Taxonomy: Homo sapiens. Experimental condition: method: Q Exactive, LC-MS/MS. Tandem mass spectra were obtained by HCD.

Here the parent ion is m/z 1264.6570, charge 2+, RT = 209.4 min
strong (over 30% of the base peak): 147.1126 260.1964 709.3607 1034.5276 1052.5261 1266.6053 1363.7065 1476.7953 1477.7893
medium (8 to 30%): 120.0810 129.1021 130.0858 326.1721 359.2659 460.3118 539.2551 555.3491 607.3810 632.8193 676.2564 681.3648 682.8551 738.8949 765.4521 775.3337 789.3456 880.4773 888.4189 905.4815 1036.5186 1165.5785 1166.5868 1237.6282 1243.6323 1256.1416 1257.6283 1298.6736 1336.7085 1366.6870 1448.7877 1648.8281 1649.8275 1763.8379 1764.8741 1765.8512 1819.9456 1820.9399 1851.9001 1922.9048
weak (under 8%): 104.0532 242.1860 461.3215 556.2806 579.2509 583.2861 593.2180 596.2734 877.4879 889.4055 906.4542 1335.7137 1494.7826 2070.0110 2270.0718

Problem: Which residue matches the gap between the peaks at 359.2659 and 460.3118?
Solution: The residue mass of threonine (T) is 101.0477, which matches the gap of 101.0459.

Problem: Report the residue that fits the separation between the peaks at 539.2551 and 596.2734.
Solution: The two peaks differ by 57.0183; this matches glycine (G), residue mass 57.0215.

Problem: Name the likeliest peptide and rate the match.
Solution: (-17.03)-QARAEGIPVEMVVIGDDSAFTVLK
Probability correct: 0.99
Other contenders: -

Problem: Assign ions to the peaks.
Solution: y1+ +K 147.1126, y2+ +L 260.1964, y3+ +V 359.2659, y4+ +T 460.3118, y5+ +F 607.3810, y7+ +SA 765.4521, y8+ +D 880.4773, y10+ +GD 1052.5261, y14+ 1494.7826, y17+ +PVE 1819.9456, b5+ 539.2551, b6+ +G 596.2734, b7+ +I 709.3607, b9+ +PV 905.4815, b10+ +E 1034.5276, b11+ +M 1165.5785, b12++ +V 632.8193, b13+ +V 1363.7065, b14+ +I 1476.7953, b14++ 738.8949, b16+ +GD 1648.8281, b17+ +D 1763.8379, y1-H2O+ 129.1021, y1-NH3+ 130.0858, y2-H2O+ 242.1860, b6-NH3+ 579.2509, a7+ 681.3648, a9+ 877.4879, a13+ 1335.7137, a14+ 1448.7877, precursor-NH3++ 1256.1416, internal-PVE 326.1721, internal-PVEMV 556.2806, Imm-M 104.0532, Imm-F 120.0810, b11+ 13C 1166.5868, b14+ 13C 1477.7893, b16+ 13C 1649.8275, y17+ 13C 1820.9399

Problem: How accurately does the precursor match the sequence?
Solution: Expected m/z 1264.6569; deviation +0.1 ppm.